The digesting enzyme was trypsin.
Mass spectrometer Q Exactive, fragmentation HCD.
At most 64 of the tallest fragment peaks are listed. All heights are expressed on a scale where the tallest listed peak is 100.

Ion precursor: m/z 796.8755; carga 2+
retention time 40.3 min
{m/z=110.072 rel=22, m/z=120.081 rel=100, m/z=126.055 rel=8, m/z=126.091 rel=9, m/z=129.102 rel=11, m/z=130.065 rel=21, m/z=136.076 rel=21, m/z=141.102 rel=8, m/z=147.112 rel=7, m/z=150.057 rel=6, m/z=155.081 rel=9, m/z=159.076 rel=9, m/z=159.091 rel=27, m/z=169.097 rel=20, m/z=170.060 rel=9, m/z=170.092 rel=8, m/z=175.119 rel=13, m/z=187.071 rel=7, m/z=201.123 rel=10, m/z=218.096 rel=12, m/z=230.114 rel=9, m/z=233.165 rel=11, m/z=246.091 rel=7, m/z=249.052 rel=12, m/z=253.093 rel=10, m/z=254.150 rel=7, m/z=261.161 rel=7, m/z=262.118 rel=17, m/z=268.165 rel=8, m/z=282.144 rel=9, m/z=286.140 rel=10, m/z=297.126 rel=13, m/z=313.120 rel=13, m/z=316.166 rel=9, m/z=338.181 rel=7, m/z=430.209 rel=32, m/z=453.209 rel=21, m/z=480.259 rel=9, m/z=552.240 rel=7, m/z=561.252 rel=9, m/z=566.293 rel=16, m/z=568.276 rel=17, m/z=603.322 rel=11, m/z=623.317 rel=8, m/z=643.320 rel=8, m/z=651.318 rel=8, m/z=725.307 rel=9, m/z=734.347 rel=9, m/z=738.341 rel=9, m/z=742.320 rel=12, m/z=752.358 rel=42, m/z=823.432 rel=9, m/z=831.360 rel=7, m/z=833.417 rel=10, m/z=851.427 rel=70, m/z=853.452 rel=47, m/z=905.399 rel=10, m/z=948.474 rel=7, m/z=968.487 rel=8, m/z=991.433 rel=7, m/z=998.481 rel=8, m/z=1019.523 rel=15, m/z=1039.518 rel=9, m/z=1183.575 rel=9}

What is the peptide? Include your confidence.
LSHDLGEVPAFNMY
Est. probability: 99%
Not ruled out: nothing close

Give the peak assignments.
120.081 Imm-F
851.427 b8+
752.358 b7+
430.209 internal PAFN
110.072 Imm-H
136.076 Imm-Y
453.209 b4+
169.097 internal PA
262.118 internal FN
566.293 b5+
1019.523 b10+
313.120 y2+
742.320 y6+
218.096 internal NM-CO
833.417 b8-H2O+
201.123 b2+
286.140 internal DLG
253.093 internal HD
823.432 a8+
561.252 internal PAFNM
734.347 b7-H2O+
725.307 y6-NH3+
316.166 internal PAF
159.076 internal GE-CO
141.102 internal PA-CO
623.317 b6+
268.165 internal VPA
246.091 internal NM
948.474 b9+
338.181 b3+
187.071 internal GE

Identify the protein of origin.
Larval serum protein 2 (Lsp2, Q24388), residues 275 to 288.